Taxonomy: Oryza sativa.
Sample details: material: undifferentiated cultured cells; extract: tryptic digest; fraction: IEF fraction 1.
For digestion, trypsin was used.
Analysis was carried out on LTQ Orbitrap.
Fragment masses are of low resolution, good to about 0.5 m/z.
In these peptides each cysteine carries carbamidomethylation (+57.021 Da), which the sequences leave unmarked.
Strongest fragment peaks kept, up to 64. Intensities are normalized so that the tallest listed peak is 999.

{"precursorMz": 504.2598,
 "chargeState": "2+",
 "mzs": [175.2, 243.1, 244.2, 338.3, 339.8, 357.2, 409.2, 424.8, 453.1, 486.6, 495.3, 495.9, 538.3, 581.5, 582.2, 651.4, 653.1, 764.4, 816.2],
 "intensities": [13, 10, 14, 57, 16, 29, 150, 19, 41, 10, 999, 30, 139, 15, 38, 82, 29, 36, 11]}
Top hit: QDILEAYR (0.99)
Modifications: none; Precursor mass error: -3.3 ppm; Backbone bonds with an ion: 6 of 7; Neutral mass: 1006.505 Da; Order not fixed by the main ion series: Q1-D2
Assigned peaks: y1 = 175.2 | y2 = 338.3 | b3 = 357.2 | y3 = 409.2 | precursor-H2O++ = 495.3 | y4 = 538.3 | b5-NH3 = 582.2 | y5 = 651.4 | y6 = 764.4